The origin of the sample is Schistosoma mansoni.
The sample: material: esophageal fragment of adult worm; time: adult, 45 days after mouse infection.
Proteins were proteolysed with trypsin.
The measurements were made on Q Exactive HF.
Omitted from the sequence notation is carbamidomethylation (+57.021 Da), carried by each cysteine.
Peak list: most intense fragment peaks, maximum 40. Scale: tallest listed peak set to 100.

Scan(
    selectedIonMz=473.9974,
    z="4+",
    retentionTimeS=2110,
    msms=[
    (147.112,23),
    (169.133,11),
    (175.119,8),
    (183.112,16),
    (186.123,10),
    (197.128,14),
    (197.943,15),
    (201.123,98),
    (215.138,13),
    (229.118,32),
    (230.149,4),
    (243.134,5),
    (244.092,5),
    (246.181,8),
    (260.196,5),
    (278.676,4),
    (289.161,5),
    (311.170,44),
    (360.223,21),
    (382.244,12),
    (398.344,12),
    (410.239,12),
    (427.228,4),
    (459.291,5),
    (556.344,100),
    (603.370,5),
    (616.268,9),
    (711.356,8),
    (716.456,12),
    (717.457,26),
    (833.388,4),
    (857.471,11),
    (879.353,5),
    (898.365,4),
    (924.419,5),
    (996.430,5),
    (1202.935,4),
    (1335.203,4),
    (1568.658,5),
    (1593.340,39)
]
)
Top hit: IDLENEKGHDSVPVNVK
Match confidence: 0.90
PTMs: none
Molecular formula: C81H133N23O29
Theoretical neutral mass: 1891.9640 Da
Precursor error: -1.8 ppm
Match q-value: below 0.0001
Precursor neutral mass: 1891.960 Da
Order taken from the database: I1-D2, L3-H9, D10-V12
Assignments: 147.112: y1; 169.133: internal VP-CO; 186.123: internal KG; 197.128: internal VP; 201.123: a2; 215.138: internal LE-CO; 229.118: b2; 230.149: y4^2; 243.134: internal LE; 244.092: internal EN; 246.181: y2; 278.676: y5^2; 311.170: internal PVN; 360.223: y3; 410.239: internal VPVN; 459.291: y4; 556.344: y5; 857.471: y8